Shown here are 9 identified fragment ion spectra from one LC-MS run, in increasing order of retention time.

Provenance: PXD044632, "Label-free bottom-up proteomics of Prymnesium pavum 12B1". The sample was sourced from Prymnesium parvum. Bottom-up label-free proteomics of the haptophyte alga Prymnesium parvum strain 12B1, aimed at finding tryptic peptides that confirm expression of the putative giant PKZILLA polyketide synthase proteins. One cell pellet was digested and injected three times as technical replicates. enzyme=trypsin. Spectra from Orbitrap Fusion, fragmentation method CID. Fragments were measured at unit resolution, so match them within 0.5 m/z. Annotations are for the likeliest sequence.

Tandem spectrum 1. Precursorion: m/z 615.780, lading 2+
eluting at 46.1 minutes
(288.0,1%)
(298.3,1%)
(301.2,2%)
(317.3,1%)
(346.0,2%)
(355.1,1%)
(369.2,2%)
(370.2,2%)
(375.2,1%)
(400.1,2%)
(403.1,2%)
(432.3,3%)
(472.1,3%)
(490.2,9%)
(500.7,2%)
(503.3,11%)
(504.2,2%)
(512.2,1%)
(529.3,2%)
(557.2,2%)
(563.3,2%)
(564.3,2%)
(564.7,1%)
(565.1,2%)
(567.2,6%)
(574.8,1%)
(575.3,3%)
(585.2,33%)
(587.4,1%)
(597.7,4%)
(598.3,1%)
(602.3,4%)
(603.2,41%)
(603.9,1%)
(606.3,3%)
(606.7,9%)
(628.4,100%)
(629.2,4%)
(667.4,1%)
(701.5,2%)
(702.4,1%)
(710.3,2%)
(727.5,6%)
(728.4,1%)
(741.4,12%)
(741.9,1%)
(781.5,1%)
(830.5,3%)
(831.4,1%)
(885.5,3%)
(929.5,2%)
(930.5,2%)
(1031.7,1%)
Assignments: y4 432.3; y6 +PV 628.4; y7 +I 741.4; y9 +GS 885.5; b5 490.2; b6 +I 603.2; b5-H2O 472.1; b6-H2O 585.2; a6 575.3; p-H2O^2 606.7; y6 M+1 629.2
Best match: DDDGSIPVDAAR
Chance of being right: 99%
Mods: none
Chemical formula: C49H79N15O22
Monoisotopic mass: 1229.5524 Da
Source protein: Cysteinyl-tRNA ligase anticodon binding domain-containing protein (AB1Y20_023427, A0AB34JGZ5)
Species: Prymnesium parvum
Measured neutral mass: 1229.545 Da

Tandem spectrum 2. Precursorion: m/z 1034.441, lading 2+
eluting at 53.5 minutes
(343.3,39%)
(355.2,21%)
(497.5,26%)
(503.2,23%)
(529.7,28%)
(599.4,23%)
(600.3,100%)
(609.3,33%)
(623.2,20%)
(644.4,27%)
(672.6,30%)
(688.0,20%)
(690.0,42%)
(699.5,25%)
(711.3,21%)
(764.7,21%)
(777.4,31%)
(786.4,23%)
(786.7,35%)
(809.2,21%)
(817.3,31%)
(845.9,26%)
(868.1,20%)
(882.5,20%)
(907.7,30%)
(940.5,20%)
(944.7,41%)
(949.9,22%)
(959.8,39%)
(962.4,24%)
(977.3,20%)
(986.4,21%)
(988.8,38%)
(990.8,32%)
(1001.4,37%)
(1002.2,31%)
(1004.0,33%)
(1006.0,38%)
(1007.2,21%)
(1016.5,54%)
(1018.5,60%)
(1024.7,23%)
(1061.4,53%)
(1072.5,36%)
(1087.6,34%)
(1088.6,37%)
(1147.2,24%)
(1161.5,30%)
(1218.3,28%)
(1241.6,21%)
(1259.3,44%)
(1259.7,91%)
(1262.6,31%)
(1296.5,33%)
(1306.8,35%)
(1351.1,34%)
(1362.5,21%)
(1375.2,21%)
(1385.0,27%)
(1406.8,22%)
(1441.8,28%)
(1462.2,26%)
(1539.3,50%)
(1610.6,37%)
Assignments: y3 +PAR 343.3; y6 +AAD 600.3; y7 +V 699.5; y8 +S 786.4; y10 +SA 944.7; y11 +G 1001.4; y12 +S 1088.6; y14 +GN 1259.7; y15 +F 1406.8; y19^2 940.5; b7 809.2; b17 1610.6; y14-H2O 1241.6; b6-H2O 644.4; b9-H2O 962.4
Best match: STQDDDFGNSGSASVAADPAR
Chance of being right: 99%
Mods: none
Chemical formula: C82H126N26O37
Monoisotopic mass: 2066.8777 Da
Source protein: Uncharacterized protein (AB1Y20_020023, A0AB34JWE0)
Species: Prymnesium parvum
Measured neutral mass: 2066.867 Da

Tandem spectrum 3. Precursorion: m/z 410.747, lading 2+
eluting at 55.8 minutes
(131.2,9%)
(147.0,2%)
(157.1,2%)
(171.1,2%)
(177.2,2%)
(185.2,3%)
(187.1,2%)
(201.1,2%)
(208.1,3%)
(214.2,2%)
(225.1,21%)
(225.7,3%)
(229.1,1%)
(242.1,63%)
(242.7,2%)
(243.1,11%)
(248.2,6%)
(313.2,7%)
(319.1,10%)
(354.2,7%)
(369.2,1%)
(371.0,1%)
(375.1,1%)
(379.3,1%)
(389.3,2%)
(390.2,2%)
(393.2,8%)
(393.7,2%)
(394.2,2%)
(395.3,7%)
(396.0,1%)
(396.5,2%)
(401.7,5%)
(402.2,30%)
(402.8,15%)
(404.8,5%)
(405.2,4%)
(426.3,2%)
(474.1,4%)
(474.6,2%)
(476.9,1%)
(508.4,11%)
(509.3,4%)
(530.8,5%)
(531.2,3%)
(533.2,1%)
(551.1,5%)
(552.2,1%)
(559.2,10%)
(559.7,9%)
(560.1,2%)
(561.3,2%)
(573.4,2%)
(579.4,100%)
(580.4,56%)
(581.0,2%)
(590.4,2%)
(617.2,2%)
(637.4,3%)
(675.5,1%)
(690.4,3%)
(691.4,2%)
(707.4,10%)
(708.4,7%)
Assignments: y2 +TK 248.2; y3 +F 395.3; y4 +L 508.4; y5 +A 579.4; y6 +Q 707.4; y6^2 354.2; b2 +LQ 242.1; b3 +A 313.2; y6-NH3 690.4; b2-NH3 225.1; a2 214.2; y4 M+1 509.3
Best match: LQALFTK
Chance of being right: 99%
Mods: none
Chemical formula: C39H65N9O10
Monoisotopic mass: 819.4854 Da
Source protein: Uncharacterized protein (AB1Y20_002799, A0AB34JA02)
Species: Prymnesium parvum
Measured neutral mass: 819.479 Da

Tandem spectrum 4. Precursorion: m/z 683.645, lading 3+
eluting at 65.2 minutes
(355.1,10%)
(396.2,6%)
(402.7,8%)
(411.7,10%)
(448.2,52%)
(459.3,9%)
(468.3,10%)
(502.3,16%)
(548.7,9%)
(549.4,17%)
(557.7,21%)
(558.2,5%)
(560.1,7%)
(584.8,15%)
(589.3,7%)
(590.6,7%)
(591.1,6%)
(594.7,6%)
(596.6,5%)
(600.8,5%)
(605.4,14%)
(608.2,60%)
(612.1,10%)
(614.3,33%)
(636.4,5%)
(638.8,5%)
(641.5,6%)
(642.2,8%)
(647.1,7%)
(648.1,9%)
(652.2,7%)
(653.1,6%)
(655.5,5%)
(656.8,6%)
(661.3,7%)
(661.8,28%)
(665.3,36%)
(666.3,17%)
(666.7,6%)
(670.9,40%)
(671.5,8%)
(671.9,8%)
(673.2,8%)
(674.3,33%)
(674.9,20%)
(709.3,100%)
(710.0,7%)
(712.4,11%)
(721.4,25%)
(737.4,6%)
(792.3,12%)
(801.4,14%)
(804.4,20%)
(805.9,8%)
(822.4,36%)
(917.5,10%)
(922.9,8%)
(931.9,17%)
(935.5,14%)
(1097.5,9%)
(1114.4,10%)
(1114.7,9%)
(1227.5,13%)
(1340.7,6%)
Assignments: y4 448.2; y5 +C(cam) 608.2; y6 +T 709.3; y6^2 355.1; y7 +L 822.4; y7^2 411.7; y8 +L 935.5; y8^2 468.3; y16^2 931.9; b5 558.2; b10 1114.4; b10^2 557.7; b11 +L 1227.5; b11^2 614.3; b12 +L 1340.7; b12^2 670.9; b13^2 +T 721.4; b14^2 +C(cam) 801.4; y7-H2O 804.4; y8-H2O 917.5; y13-H2O^2 737.4; y14-H2O^2 805.9; y16-H2O^2 922.9; b10-H2O^2 548.7; b11-H2O^2 605.4; b12-H2O^2 661.8; b13-H2O^2 712.4; b14-H2O^2 792.3
Best match: SVAYHPDESQLLTC(cam)GTDR
Chance of being right: 90%
Mods: carbamidomethylation on C14
Chemical formula: C85H133N25O32S
Monoisotopic mass: 2047.9269 Da
Source protein: Cilia- and flagella-associated protein 52 (AB1Y20_020714, A0AB34JYV6)
Species: Prymnesium parvum
Measured neutral mass: 2047.913 Da

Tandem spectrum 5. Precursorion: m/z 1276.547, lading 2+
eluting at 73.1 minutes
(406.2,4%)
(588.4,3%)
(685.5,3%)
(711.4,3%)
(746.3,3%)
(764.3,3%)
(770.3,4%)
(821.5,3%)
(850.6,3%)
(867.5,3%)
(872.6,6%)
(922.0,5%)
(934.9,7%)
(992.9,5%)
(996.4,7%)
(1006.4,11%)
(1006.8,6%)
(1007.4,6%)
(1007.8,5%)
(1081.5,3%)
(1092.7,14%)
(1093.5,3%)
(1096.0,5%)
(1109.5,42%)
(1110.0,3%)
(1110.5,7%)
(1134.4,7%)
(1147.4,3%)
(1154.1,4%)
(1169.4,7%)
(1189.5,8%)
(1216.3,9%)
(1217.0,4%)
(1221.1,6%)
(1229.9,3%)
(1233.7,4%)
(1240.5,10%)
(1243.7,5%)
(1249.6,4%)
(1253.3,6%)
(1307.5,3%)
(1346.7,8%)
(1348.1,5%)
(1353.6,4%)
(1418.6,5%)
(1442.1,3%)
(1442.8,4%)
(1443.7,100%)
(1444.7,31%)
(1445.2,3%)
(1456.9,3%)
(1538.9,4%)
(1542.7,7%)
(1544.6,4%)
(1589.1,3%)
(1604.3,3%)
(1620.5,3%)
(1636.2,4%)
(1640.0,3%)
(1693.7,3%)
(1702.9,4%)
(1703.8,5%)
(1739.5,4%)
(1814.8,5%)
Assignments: y4 406.2; y10 1006.4; y12 +DQ 1249.6; y13 +P 1346.7; y14 +P 1443.7; y15 +V 1542.7; y16 +C(cam) 1702.9; b9 1109.5; b12 +PPD 1418.6; b16 1814.8; b10-NH3 1189.5; a9 1081.5; y14 M+1 1444.7; y16 M+1 1703.8
Best match: VGEIC(cam)QYC(cam)VPPDQPGNAC(cam)TMAGK
Chance of being right: 90%
Mods: carbamidomethylation on C5, carbamidomethylation on C8 and carbamidomethylation on C18
Chemical formula: C105H166N30O36S4
Monoisotopic mass: 2551.0964 Da
Source protein: GH16 domain-containing protein (AB1Y20_003071, A0AB34JCJ9)
Species: Prymnesium parvum
Measured neutral mass: 2551.079 Da

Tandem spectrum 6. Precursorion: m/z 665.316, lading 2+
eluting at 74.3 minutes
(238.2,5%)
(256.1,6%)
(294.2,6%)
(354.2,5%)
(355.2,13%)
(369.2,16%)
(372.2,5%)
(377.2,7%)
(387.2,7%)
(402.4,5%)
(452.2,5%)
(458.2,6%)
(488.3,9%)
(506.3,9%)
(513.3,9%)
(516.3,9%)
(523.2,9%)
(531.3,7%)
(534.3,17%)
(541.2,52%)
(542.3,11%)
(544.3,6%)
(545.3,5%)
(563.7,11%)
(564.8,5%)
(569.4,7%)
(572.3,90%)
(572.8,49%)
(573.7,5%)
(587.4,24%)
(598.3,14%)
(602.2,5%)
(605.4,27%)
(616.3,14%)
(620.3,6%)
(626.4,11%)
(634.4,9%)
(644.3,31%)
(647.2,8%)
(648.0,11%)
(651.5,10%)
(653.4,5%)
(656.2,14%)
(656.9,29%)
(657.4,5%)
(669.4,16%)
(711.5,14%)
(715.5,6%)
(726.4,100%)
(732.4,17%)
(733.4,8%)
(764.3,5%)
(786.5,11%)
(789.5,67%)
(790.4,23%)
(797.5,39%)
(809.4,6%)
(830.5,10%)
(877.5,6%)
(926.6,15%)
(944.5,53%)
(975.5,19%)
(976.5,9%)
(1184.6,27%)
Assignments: y6 732.4; y7 +G 789.5; y8 +W 975.5; y8^2 488.3; y10^2 +PA 572.3; b4 355.2; b5 +W 541.2; b6 +G 598.3; b8 +PN 809.4; y6-NH3 715.5; b5-H2O 523.2; a3 256.1; a5 513.3; p-H2O^2 656.2; b5 M+1 542.3; y6 M+1 733.4; y7 M+1 790.4; y8 M+1 976.5
Best match: DAPAWGPNAQFR
Chance of being right: 90%
Mods: none
Chemical formula: C60H84N18O17
Monoisotopic mass: 1328.6262 Da
Source protein: NAD-dependent epimerase/dehydratase domain-containing protein (AB1Y20_001196, A0AB34K807)
Species: Prymnesium parvum
Measured neutral mass: 1328.617 Da

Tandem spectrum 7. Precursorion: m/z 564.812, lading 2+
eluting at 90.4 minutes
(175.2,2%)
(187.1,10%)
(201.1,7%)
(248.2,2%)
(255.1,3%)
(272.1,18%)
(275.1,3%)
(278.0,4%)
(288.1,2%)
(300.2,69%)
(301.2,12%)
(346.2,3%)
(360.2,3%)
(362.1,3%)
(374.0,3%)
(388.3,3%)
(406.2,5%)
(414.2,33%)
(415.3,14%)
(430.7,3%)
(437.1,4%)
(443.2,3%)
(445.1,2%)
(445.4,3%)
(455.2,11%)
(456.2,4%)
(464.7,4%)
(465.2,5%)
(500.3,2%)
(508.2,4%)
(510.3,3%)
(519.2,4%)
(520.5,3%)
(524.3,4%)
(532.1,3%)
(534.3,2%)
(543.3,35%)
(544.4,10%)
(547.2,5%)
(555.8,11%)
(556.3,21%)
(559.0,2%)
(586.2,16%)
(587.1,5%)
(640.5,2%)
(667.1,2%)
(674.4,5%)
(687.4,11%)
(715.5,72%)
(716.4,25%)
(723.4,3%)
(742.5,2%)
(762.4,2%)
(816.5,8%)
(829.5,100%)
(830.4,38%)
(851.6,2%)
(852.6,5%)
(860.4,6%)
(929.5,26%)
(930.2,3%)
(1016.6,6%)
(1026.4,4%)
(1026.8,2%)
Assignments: y3 +QMK 406.2; y4 +L 519.2; y6 +PV 715.5; y7 +N 829.5; b2 +LW 300.2; b3 +N 414.2; b6 +PVL 723.4; b7 +Q 851.6; y3-H2O 388.3; a2 272.1; p-H2O^2 555.8; y6 M+1 716.4; y7 M+1 830.4
Best match: LWNPVLQMK
Chance of being right: 99%
Mods: none
Chemical formula: C53H85N13O12S
Monoisotopic mass: 1127.6161 Da
Source protein: NAD-dependent epimerase/dehydratase domain-containing protein (AB1Y20_022982, A0AB34JD28)
Species: Prymnesium parvum
Measured neutral mass: 1127.609 Da

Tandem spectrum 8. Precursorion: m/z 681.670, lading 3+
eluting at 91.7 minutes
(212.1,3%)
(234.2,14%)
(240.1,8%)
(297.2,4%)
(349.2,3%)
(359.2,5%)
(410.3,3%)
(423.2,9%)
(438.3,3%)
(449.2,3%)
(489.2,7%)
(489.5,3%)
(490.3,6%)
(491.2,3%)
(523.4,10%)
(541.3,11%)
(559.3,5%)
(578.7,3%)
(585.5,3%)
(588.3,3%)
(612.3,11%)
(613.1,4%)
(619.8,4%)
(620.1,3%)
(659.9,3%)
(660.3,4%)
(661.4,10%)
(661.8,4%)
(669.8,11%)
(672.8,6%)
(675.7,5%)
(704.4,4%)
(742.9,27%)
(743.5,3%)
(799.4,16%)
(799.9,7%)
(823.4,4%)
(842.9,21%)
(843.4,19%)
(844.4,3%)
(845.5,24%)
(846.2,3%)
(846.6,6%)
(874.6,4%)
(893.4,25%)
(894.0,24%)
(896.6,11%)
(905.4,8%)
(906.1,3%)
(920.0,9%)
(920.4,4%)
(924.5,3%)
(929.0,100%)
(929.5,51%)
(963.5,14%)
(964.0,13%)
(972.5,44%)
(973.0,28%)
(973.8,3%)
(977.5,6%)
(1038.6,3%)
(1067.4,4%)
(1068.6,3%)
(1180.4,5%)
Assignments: y2 +SK 234.2; y3 +D 349.2; y5 +HV 585.5; y7 +PY 845.5; y7^2 423.2; y9^2 +SL 523.4; y11^2 +FE 661.4; y12^2 +Y 742.9; y13^2 +I 799.4; y14^2 +S 842.9; y15^2 +T 893.4; y16^2 +A 929.0; y17^2 +S 972.5; b4 359.2; b6 +SI 559.3; b16^2 905.4; y16-H2O^2 920.0; y17-H2O^2 963.5; b3-H2O 240.1; b6-H2O 541.3; b7-H2O 704.4; b16-H2O^2 896.6
Best match: VSATSIYFESLPYHVDSK
Chance of being right: 99%
Mods: none
Chemical formula: C94H139N21O30
Monoisotopic mass: 2041.9997 Da
Source protein: Serine hydroxymethyltransferase (AB1Y20_004229, A0AB34J648)
Species: Prymnesium parvum
Measured neutral mass: 2041.988 Da

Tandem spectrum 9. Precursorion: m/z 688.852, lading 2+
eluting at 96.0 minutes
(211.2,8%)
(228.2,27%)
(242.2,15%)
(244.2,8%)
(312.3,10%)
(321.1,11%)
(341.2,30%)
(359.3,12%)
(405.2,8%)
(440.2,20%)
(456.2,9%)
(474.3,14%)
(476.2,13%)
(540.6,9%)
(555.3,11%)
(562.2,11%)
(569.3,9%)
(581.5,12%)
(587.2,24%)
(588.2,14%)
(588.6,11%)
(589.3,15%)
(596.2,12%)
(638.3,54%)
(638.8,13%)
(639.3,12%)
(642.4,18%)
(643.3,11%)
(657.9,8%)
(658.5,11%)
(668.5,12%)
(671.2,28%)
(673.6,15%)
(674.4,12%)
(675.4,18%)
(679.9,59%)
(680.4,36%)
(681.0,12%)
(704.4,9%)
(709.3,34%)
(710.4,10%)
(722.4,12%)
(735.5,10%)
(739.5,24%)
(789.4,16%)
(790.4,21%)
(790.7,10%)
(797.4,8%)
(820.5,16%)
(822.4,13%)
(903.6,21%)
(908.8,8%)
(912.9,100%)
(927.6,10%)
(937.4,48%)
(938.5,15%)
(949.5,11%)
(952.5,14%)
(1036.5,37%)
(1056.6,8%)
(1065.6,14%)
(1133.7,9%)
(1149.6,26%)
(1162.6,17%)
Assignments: y3 +SSK 321.1; y6 +GME 638.3; y7 +A 709.3; y8 +L 822.4; y9 +D 937.4; y10 +V 1036.5; y11 +L 1149.6; b2 +LN 228.2; b3 +L 341.2; b4 +V 440.2; b5 +D 555.3; b6 +L 668.5; b7 +A 739.5; b9 +GM 927.6; b10 +E 1056.6; b7-NH3 722.4; p-H2O^2 679.9; y7 M+1 710.4; y9 M+1 938.5
Best match: LNLVDLAGMESSK
Chance of being right: 99%
Mods: none
Chemical formula: C58H101N15O21S
Monoisotopic mass: 1375.7017 Da
Measured neutral mass: 1375.689 Da